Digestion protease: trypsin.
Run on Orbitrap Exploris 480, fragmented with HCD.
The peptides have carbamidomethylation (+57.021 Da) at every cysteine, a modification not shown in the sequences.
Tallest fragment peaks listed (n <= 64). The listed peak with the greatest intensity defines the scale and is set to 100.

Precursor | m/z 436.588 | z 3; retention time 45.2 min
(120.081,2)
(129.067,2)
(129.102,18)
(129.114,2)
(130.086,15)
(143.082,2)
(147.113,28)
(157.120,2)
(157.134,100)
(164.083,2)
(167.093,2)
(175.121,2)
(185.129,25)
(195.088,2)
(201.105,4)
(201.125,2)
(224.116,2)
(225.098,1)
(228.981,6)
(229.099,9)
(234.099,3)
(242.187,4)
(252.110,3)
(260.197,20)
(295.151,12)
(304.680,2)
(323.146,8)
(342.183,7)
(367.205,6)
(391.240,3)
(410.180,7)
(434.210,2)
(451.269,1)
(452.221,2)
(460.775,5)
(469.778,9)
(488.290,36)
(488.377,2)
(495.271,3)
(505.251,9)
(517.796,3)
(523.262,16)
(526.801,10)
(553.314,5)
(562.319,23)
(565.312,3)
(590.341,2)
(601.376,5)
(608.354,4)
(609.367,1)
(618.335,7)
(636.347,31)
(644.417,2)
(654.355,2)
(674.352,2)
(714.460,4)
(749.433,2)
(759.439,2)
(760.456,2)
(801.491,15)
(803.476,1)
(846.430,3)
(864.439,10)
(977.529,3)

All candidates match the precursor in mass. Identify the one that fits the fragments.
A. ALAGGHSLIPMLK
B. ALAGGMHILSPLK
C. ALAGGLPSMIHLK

A (ALAGGHSLIPMLK). Matches among the b and y ions: 11 for A, 6 for B and 6 for C.

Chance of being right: 0.99
Matched peaks: internal AG 129.07, y1-H2O+ 129.10, y1-NH3+ 130.09, y1+ 147.11, a2+ 157.13, internal GH-CO 167.09, b2+ 185.13, internal GH 195.09, internal PM-CO 201.11, internal SL 201.13, internal HS 225.10, internal PM 229.10, y2-H2O+ 242.19, internal GGH 252.11, y2+ 260.20, internal AGGH 323.15, internal IPM 342.18, y3+ 391.24, internal HSLI 451.27, y8-H2O++ 460.78, y8++ 469.78, y4+ 488.29, y10-H2O++ 517.80, y10++ 526.80, y11-H2O++ 553.31, y11++ 562.32, y5+ 601.38, y6+ 714.46, y7+ 801.49